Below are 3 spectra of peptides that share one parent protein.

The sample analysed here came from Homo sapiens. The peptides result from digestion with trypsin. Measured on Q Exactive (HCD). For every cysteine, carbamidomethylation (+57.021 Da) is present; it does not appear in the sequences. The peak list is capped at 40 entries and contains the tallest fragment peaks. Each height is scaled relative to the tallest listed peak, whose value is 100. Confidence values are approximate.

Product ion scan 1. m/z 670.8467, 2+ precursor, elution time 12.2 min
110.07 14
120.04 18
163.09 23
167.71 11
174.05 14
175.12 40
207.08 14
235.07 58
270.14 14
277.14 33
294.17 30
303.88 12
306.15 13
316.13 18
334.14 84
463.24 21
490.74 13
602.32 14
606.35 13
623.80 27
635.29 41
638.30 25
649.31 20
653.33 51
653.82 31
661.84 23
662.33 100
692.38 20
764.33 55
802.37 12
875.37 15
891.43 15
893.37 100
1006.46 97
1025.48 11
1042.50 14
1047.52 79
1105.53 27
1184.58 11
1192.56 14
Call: HRGVLECQVSR [99%]
Marked peaks:
110.07 14 immonium H
120.04 18 n/a
163.09 23 n/a
167.71 11 n/a
174.05 14 n/a
175.12 40 y1
207.08 14 n/a
235.07 58 n/a
270.14 14 n/a
277.14 33 b2-NH3
294.17 30 b2
303.88 12 n/a
306.15 13 n/a
316.13 18 n/a
334.14 84 n/a
463.24 21 n/a
490.74 13 b8(2+)
602.32 14 y10(2+)
606.35 13 n/a
623.80 27 n/a
635.29 41 n/a
638.30 25 n/a
649.31 20 y5
653.33 51 n/a
653.82 31 n/a
661.84 23 parent-H2O(2+)
662.33 100 parent-NH3(2+)
692.38 20 b6
764.33 55 n/a
802.37 12 n/a
875.37 15 n/a
891.43 15 y7
893.37 100 n/a
1006.46 97 n/a
1025.48 11 n/a
1042.50 14 n/a
1047.52 79 y9
1105.53 27 n/a
1184.58 11 n/a
1192.56 14 n/a

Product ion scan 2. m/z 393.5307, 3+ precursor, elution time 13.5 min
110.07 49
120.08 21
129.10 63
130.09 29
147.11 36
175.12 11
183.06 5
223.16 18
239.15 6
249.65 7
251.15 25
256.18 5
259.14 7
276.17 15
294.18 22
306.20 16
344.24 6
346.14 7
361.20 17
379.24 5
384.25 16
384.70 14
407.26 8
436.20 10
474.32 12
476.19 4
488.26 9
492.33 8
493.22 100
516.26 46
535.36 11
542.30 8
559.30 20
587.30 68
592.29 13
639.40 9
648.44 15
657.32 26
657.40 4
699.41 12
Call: VRMEAVGCTR [98%]
Marked peaks:
110.07 49 n/a
120.08 21 b2-NH3(2+)
129.10 63 n/a
130.09 29 n/a
147.11 36 n/a
175.12 11 y1
183.06 5 n/a
223.16 18 n/a
239.15 6 b2-NH3
249.65 7 n/a
251.15 25 n/a
256.18 5 b2
259.14 7 y2-NH3
276.17 15 y2
294.18 22 n/a
306.20 16 n/a
344.24 6 n/a
346.14 7 n/a
361.20 17 n/a
379.24 5 n/a
384.25 16 n/a
384.70 14 n/a
407.26 8 n/a
436.20 10 y3
474.32 12 n/a
476.19 4 y4-NH3
488.26 9 a4
492.33 8 n/a
493.22 100 y4
516.26 46 b4
535.36 11 n/a
542.30 8 n/a
559.30 20 a5
587.30 68 b5
592.29 13 y5
639.40 9 n/a
648.44 15 n/a
657.32 26 n/a
657.40 4 n/a
699.41 12 n/a

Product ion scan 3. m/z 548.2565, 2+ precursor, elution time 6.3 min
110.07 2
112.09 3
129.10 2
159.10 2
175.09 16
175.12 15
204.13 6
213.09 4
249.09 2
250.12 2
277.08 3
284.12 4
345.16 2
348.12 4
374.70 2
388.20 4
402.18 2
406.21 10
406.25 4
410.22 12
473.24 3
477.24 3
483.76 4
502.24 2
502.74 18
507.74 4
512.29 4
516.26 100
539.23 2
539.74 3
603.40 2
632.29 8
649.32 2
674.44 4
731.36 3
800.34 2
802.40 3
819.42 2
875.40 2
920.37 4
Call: M(ox)EAVGCTRR [99%]
Marked peaks:
110.07 2 n/a
112.09 3 immonium R-NH3
129.10 2 n/a
159.10 2 n/a
175.09 16 n/a
175.12 15 y1
204.13 6 n/a
213.09 4 b2-CH4SO
249.09 2 a2
250.12 2 n/a
277.08 3 b2
284.12 4 b3-CH4SO
345.16 2 n/a
348.12 4 b3
374.70 2 y6(2+)
388.20 4 n/a
402.18 2 n/a
406.21 10 n/a
406.25 4 n/a
410.22 12 y7(2+)
473.24 3 n/a
477.24 3 n/a
483.76 4 n/a
502.24 2 n/a
502.74 18 n/a
507.74 4 n/a
512.29 4 n/a
516.26 100 parent-CH4SO(2+)
539.23 2 n/a
539.74 3 parent-NH3(2+)
603.40 2 n/a
632.29 8 y5-NH3
649.32 2 y5
674.44 4 n/a
731.36 3 y6-NH3
800.34 2 n/a
802.40 3 y7-NH3
819.42 2 y7
875.40 2 n/a
920.37 4 n/a

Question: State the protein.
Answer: Obscurin (OBSCN, Q5VST9).